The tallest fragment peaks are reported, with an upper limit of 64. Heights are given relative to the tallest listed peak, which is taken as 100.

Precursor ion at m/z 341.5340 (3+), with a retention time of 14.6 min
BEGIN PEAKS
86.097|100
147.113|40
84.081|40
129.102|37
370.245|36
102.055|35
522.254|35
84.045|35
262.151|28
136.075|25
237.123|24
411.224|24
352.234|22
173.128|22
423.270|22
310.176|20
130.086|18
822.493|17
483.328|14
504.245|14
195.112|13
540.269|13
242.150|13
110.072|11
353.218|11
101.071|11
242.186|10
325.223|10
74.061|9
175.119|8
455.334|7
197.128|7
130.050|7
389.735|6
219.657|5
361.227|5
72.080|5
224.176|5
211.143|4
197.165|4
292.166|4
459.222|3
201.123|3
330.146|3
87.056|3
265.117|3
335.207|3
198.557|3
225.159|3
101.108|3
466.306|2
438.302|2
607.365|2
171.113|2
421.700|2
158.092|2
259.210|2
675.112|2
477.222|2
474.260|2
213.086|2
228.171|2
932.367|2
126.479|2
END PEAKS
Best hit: KLQIETYK
Certainty: 99%
Modified residues: none | Elemental formula: C47H79N11O14 | Monoisotopic mass: 1021.5808 Da | Intensity explained: 72% | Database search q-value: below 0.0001 | Protein: Hsp90 chaperone protein kinase-targeting subunit (SMACR_01906, A0A8S8ZTC9) | Measured neutral mass: 1021.580 Da
Fragment ions: 74.061 y1++; 84.045 imm. E-H2O; 84.081 imm. K-NH3; 86.097 imm. L/I; 101.071 imm. Q; 101.108 a1+; 102.055 imm. E; 129.102 y1-H2O+; 130.086 y1-NH3+; 136.075 imm. Y; 147.113 y1+; 224.176 b2-H2O+; 225.159 b2-NH3+; 237.123 internal TY-CO; 242.150 internal LQ; 242.186 b2+; 265.117 internal TY; 292.166 y2-H2O+; 310.176 y2+; 352.234 b3-H2O+; 353.218 b3-NH3+; 370.245 b3+; 411.224 y3+; 455.334 a4+; 466.306 b4-NH3+; 483.328 b4+; 522.254 y4-H2O+; 540.269 y4+

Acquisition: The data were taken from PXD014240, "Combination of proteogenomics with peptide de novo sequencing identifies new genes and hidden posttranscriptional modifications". This sample is of Sordaria macrospora origin. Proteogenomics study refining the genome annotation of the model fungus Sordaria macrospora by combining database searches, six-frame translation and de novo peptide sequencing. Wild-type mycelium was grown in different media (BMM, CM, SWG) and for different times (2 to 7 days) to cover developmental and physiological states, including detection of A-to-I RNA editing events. Conditions of this sample: strain: R19027 (wild type); genotype: wild type; genome: PRJNA391581; material: mycelium; time: 7 days; medium: BMM liquid medium; method: trypsin digestion, pH 8. Peptides were generated by digestion with trypsin.